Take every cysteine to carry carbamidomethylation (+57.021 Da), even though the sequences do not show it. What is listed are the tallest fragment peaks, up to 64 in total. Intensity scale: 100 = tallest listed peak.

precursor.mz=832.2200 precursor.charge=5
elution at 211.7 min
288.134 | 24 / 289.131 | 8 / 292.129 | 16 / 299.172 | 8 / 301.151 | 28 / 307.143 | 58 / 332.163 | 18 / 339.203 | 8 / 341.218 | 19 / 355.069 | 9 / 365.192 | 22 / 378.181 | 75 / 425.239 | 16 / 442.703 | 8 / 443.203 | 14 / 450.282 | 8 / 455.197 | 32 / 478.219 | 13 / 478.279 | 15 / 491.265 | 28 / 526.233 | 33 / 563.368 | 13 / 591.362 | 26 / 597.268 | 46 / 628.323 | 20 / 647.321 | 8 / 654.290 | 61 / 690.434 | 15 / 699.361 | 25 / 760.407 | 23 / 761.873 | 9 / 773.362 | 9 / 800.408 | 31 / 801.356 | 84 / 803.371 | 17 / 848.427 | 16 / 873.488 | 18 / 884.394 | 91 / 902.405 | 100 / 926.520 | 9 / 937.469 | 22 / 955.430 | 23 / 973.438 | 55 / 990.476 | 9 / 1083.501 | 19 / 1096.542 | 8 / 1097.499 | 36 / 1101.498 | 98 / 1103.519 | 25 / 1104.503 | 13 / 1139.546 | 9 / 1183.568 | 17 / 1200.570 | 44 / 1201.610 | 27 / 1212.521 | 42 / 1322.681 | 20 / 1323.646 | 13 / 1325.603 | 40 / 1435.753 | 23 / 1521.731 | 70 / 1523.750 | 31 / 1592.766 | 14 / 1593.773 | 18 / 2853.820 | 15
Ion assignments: 902.405: b9 | 1101.498: b11 | 884.394: b9-H2O | 801.356: b8 | 378.181: y3 | 1521.731: y13 | 654.290: b7 | 307.143: y2 | 973.438: b10 | 597.268: b6 | 1200.570: b12 | 1212.521: y10 | 1325.603: y11 | 1097.499: y9 | 526.233: b5 | 455.197: b4 | 800.408: y7 | 301.151: int TAQ | 491.265: y4 | 699.361: y6 | 955.430: b10-H2O | 937.469: y8 | 365.192: int LNH | 628.323: y5 | 341.218: int QVI | 1083.501: b11-H2O | 332.163: int YAP | 1593.773: y14 iso1 | 1183.568: y22²⁺ | 425.239: int PVLD | 292.129: int AGY | 478.279: int ILNH | 1592.766: y14 | 773.362: a8 | 299.172: int AQV | 289.131: y2-H2O
Sequence: PPMEAAGFTAQVIILNHPGQISAGYAPVLDCHTAHIACK at M+1
Confidence: 0.85
Next best: PPMEAAGFTAQVIILN(+0.98)HPGQISAGYAPVLDCHTAHIACK (prob. 0.05)
Modifications: only the fixed ones
Elemental formula: C184H287N51O53S3
Protein match: Elongation factor 1-alpha 1 (EEF1A1, P68104)
Organism: Homo sapiens
Neutral mass: 4156.064 Da (M+1 peak)
Residues the ladder does not order: P1-E4, I13-H17, P18-Y25, P27-V28, C38-K39

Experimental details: Sample source (organism): Homo sapiens. Recorded for this sample: method: SILAC spike-in standard, Q Exactive LC-MS/MS. MS/MS fragmentation: HCD.